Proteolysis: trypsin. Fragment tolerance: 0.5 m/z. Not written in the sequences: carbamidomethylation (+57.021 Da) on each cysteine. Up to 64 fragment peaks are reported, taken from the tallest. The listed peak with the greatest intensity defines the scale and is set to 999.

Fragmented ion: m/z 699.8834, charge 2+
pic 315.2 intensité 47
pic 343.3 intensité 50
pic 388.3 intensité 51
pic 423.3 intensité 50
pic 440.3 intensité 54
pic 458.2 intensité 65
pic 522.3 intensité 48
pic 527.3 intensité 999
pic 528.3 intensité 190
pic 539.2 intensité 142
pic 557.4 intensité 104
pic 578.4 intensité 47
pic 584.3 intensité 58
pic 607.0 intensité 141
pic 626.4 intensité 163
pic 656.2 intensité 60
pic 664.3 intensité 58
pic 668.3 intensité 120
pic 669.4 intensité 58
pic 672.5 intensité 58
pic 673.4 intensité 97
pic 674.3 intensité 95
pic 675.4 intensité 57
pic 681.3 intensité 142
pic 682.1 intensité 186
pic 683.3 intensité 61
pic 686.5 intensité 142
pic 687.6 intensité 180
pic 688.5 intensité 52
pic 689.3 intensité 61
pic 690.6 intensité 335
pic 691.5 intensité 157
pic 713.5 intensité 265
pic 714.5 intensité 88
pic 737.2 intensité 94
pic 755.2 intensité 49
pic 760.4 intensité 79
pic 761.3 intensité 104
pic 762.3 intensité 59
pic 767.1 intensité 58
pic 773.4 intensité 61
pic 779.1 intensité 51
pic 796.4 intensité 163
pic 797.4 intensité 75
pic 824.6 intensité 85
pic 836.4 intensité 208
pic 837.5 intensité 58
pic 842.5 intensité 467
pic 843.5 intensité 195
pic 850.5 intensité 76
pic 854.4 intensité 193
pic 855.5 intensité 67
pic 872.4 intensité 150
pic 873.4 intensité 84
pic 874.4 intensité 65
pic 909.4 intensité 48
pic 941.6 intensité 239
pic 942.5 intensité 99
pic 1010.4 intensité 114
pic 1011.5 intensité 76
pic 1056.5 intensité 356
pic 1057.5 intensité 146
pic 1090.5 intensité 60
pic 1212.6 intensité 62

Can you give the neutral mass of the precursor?
First m/z − 1.00728, then × 2: 1397.752 Da.

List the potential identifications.
SVGVDVESVPVGVR
Probability correct: 99%
Next best: none in contention

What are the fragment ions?
315.2 → a4+
343.3 → b4+
440.3 → b5-H2O+
458.2 → b5+
527.3 → y5+
528.3 → y5+ iso1
539.2 → b6-H2O+
557.4 → b6+
578.4 → y11++
607.0 → y12++
626.4 → y6+
668.3 → b7-H2O+
669.4 → b7-H2O+ iso1
686.5 → b7+
690.6 → precursor-H2O++
713.5 → y7+
714.5 → y7+ iso1
773.4 → b8+
842.5 → y8+
843.5 → y8+ iso1
854.4 → b9-H2O+
855.5 → b9-H2O+ iso1
872.4 → b9+
873.4 → b9+ iso1
941.6 → y9+
942.5 → y9+ iso1
1056.5 → y10+
1057.5 → y10+ iso1

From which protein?
T-complex protein 1 subunit theta (CGI_10002375, K1R0S3), residues 697 to 710; the same sequence is also encoded elsewhere (other genes: 4).

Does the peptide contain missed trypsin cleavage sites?
There are none.

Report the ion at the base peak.
The ion y5+ accounts for m/z 527.3: the last 5 residues (PVGVR), charge 1+.